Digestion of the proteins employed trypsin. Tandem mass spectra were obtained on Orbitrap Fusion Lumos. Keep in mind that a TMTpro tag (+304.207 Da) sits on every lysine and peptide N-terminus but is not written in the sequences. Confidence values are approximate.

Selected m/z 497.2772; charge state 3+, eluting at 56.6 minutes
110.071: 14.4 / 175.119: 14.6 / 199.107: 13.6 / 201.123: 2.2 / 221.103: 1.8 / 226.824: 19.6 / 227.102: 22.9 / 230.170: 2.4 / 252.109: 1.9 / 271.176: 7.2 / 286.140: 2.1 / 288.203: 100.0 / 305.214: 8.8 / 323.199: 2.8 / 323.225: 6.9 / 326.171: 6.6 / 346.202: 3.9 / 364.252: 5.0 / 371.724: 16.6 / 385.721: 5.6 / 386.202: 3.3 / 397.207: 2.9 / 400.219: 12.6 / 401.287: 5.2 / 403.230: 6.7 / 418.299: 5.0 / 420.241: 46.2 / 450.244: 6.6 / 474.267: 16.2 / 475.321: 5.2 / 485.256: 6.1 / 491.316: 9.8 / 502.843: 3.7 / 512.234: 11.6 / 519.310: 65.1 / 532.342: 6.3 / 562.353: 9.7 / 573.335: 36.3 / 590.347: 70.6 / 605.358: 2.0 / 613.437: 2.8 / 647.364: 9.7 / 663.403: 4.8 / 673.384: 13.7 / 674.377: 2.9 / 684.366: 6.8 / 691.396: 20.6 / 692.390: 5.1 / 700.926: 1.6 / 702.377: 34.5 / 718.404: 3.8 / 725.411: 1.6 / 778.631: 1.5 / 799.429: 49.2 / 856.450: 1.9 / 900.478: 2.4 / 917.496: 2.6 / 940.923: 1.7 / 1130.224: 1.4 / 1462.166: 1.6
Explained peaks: y1 +R at 175.119, y2 +I at 288.203, y3 +D at 403.230, y4 +A at 474.267, y5 +V at 573.335, y6 +E at 702.377, y7 +P at 799.429, y7 2+ at 400.219, y8 +T at 900.478, b1 +D at 420.241, b2 +V at 519.310, b3 +A at 590.347, b4 +T at 691.396, b6 +PE at 917.496, y2-NH3 at 271.176, y3-NH3 at 386.202, y6-H2O at 684.366, b4-H2O at 673.384, a2 at 491.316, a3 at 562.353, a4 at 663.403, int(TP) at 199.107, int(PE) at 227.102, int(VAD) at 286.140, int(PEV) at 326.171, int(PEVA) at 397.207, int(PEVAD) at 512.234, whole tag at 305.214
Matches:
#1 DVATPEVADIR | 0.99
Modifications: only the fixed ones | Error: -0.7 ppm | Observed mass: 1488.810 Da | Residues whose order the peaks leave open: none